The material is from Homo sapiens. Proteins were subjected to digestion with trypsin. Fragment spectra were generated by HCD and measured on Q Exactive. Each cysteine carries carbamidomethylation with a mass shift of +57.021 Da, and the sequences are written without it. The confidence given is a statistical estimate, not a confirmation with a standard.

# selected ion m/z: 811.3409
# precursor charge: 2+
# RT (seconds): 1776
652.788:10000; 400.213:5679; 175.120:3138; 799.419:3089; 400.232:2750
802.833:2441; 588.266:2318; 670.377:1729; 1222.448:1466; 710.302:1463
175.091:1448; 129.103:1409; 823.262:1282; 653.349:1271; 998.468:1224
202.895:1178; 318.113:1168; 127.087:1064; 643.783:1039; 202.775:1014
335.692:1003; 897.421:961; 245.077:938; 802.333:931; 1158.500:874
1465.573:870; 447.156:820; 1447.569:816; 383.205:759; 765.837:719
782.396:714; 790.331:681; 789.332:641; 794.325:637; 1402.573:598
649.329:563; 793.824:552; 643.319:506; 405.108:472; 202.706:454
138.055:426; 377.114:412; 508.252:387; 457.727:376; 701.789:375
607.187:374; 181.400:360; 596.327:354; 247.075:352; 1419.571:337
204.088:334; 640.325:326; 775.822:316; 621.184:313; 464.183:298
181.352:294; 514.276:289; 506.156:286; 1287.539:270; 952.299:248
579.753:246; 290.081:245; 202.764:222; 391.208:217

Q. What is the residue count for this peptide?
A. Its length is 14 residues.

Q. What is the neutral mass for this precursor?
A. With 1.00728 as the proton mass, (m/z − 1.00728) × 2 = 1620.667 Da.

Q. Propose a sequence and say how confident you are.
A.
  AMDECTDEGGRPQR, 99%

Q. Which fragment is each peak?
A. 175.091 = a2 | 175.120 = y1 | 245.077 = int DE | 247.075 = int MD | 290.081 = int EC | 318.113 = b3 | 377.114 = int CTD | 383.205 = y3-NH3 | 391.208 = y7-H2O^2+ | 400.213 = y7^2+ | 400.232 = y3 | 405.108 = int DEC | 447.156 = b4 | 457.727 = y8^2+ | 506.156 = int DECT | 508.252 = y9^2+ | 579.753 = y10-NH3^2+ | 588.266 = y10^2+ | 596.327 = y5-NH3 | 607.187 = b5 | 643.783 = y11-H2O^2+ | 652.788 = y11^2+ | 653.349 = y6-NH3 | 670.377 = y6 | 701.789 = y12-NH3^2+ | 710.302 = y12^2+ | 775.822 = y13^2+ | 782.396 = y7-NH3 | 799.419 = y7 | 802.333 = prec-H2O^2+ | 802.833 = prec-NH3^2+ | 823.262 = b7 | 897.421 = y8-NH3 | 952.299 = b8 | 998.468 = y9-NH3 | 1158.500 = y10-NH3 | 1222.448 = b11 | 1287.539 = y11-NH3 | 1402.573 = y12-NH3 | 1419.571 = a13 | 1447.569 = b13

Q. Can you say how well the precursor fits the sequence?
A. Theoretical m/z 811.3383; mass error +3.2 ppm.

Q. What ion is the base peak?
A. m/z 652.788 is y11^2+: the last 11 residues (ECTDEGGRPQR), charge 2+.

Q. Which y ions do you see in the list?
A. y1, y3, y6, y7, y8, y9, y10, y11, y12 and y13.